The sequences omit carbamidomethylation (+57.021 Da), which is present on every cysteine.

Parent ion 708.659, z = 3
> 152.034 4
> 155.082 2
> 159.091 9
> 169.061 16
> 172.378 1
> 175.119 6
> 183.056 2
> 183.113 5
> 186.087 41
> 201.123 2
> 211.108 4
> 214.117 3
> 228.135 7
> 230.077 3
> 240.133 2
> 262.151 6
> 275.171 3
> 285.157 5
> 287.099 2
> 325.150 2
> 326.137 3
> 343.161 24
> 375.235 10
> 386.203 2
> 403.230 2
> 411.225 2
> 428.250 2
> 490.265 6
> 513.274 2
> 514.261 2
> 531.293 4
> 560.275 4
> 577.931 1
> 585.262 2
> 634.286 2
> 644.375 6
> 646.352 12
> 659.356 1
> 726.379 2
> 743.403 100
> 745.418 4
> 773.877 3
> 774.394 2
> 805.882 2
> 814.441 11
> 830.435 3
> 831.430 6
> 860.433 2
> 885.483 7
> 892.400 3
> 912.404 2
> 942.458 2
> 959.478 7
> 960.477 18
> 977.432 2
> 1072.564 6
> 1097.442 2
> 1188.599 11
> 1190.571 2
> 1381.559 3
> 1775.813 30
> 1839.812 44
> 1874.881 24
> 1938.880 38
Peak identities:
int(PG) 155.082
b2-NH3 169.061
y1 175.119
int(LS-H2O) 183.113
b2 186.087
int(LS) 201.123
int(VN) 214.117
int(QV) 228.135
int(GGD) 230.077
int(AAP) 240.133
y2 262.151
b3 285.157
b4-NH3 325.150
int(NVE) 343.161
y3 375.235
y4 490.265
y11 2+ 585.262
y6 646.352
y7-NH3 726.379
y7 743.403
y15-CH4SO 2+ 773.877
y15 2+ 805.882
y8 814.441
y9 885.483
b14 1381.559
y18-CH4SO 1775.813
y18 1839.812
y19-CH4SO 1874.881
y19 1938.880
First choice: GQVGGDVNVEM[Oxidation]DAAPGVDLSR with a sodium ion in place of a proton (+21.982 Da) (unlocalised) (0.90)
Taxon: Homo sapiens
Observed mass: 2122.955 Da

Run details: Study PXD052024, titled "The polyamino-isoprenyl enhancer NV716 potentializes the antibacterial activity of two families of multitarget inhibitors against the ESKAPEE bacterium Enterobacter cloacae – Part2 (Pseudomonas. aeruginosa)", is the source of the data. The sample is from Pseudomonas aeruginosa BWHPSA046. The sample: strain: PAO1; material: total cell lysate; extract: streptavidin enrichment of desthiobiotin-clicked proteins. Enzyme: trypsin. Spectrometer: Q Exactive Plus. Multiply charged fragments may be listed at their singly charged m/z, since the data were charge-deconvoluted.